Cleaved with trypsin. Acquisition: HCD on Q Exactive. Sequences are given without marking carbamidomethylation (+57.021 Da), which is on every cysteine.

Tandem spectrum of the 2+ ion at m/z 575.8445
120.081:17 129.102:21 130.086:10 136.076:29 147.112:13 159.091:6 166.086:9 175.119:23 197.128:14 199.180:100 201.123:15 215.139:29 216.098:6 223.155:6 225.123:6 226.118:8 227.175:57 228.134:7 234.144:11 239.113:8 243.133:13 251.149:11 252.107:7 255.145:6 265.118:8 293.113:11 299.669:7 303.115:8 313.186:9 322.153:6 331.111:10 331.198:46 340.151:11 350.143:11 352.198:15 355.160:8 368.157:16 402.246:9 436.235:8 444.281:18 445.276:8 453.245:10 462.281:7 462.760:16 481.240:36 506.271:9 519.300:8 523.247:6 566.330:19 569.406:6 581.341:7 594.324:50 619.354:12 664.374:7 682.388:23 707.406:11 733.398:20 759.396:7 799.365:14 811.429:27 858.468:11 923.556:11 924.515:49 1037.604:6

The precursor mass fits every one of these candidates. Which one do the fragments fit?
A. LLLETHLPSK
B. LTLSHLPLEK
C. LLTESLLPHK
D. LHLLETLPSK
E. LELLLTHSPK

Answer: A

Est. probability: 0.99
Ions assigned: y1-H2O = 129.102; y1-NH3 = 130.086; y1 = 147.112; a2 = 199.180; internal LE-CO = 215.139; internal HL-CO = 223.155; internal LE-H2O = 225.123; b2 = 227.175; y2 = 234.144; internal TH = 239.113; internal LE = 243.133; internal HL = 251.149; y3-H2O = 313.186; y3 = 331.198; internal ETH-H2O = 350.143; internal THL = 352.198; internal ETH = 368.157; y4 = 444.281; y8++ = 462.760; internal LETH = 481.240; y9++ = 519.300; y5 = 581.341; y6-H2O = 664.374; y6 = 682.388; b6 = 707.406; y7 = 811.429; y8 = 924.515; y9 = 1037.604